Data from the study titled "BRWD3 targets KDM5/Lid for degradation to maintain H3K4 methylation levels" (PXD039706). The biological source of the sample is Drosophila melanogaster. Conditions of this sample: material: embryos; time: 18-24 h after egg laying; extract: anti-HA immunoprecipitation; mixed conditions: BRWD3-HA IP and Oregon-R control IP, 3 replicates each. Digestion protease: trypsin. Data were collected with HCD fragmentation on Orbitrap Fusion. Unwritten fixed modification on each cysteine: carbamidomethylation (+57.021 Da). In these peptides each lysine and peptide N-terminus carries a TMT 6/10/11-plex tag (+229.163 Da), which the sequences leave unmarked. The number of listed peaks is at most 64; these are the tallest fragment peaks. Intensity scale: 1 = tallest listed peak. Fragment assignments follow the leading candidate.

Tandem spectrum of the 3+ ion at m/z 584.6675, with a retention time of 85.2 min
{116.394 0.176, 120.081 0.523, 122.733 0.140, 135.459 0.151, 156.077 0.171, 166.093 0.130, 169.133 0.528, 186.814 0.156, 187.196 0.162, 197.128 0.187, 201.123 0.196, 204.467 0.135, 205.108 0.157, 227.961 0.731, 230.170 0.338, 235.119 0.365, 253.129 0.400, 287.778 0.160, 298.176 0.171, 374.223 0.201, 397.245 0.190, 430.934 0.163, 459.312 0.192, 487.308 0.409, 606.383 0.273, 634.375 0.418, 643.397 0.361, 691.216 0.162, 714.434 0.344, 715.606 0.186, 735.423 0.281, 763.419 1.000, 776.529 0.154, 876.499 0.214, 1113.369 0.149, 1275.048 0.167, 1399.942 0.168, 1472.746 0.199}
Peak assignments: 156.077 (y1); 253.129 (y2); 374.223 (b2); 487.308 (b3); 634.375 (b4); 763.419 (b5); 876.499 (b6); 235.119 (y2-H2O); 459.312 (a3); 606.383 (a4); 735.423 (a5); 298.176 (int. PVT); 397.245 (int. PVTV); 120.081 (imm. F); 230.170 (cleaved tag)
Proposed peptide: GSLFEIPVTVVQPH - secure
Precursor mass error: -0.8 ppm; Bonds covered: 7 of 13; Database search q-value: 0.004; Organism: Drosophila melanogaster; Precursor neutral mass: 1750.981 Da; Termini: one end was not made by the enzyme; Order not shown by the fragments: G1-S2, P7-Q12